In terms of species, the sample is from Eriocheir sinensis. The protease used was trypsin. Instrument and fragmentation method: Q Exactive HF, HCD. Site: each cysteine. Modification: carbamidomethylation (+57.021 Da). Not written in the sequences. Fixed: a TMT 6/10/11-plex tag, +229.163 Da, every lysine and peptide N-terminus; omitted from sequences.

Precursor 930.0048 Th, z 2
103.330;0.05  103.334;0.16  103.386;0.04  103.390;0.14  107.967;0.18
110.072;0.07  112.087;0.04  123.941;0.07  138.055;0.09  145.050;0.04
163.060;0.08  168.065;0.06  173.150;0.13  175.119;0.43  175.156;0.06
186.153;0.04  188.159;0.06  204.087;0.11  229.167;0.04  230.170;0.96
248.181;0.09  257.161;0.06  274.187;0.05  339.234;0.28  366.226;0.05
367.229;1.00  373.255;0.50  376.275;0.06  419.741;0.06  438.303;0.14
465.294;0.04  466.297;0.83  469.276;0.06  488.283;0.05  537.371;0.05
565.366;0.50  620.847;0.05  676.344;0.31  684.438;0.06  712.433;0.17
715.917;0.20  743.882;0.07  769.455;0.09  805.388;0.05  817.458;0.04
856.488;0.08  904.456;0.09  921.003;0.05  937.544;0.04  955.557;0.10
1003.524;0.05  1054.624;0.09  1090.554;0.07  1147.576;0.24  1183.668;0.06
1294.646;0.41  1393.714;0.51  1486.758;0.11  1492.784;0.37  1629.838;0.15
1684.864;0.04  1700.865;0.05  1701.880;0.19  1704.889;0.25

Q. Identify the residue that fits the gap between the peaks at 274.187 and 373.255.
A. The residue mass of valine (V) is 99.068, which matches the gap of 99.068.

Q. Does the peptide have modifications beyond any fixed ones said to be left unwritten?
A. No, nothing to report.

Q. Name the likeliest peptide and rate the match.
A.
1. HVVFGSVVEGMDVVR - 99%

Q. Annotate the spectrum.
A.
imm. H	110.072
imm. R-NH3	112.087
y1	175.119
whole tag	230.170
y2-NH3	257.161
y2	274.187
a1	339.234
b1	367.229
y3	373.255
a2	438.303
b2	466.297
b7-H2O++	469.276
y4	488.283
a3	537.371
b3	565.366
b10++	620.847
y6	676.344
a4	684.438
b4	712.433
b12++	743.882
b5	769.455
y7	805.388
b6	856.488
y8	904.456
precursor-H2O++	921.003
b7-H2O	937.544
b7	955.557
y9	1003.524
b8	1054.624
y10	1090.554
y11	1147.576
b9	1183.668
y12	1294.646
y13	1393.714
b12	1486.758
y14	1492.784

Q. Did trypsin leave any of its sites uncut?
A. Count: 0.

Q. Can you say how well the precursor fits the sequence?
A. Since the calculated m/z is 930.0060, the error works out to -1.3 ppm.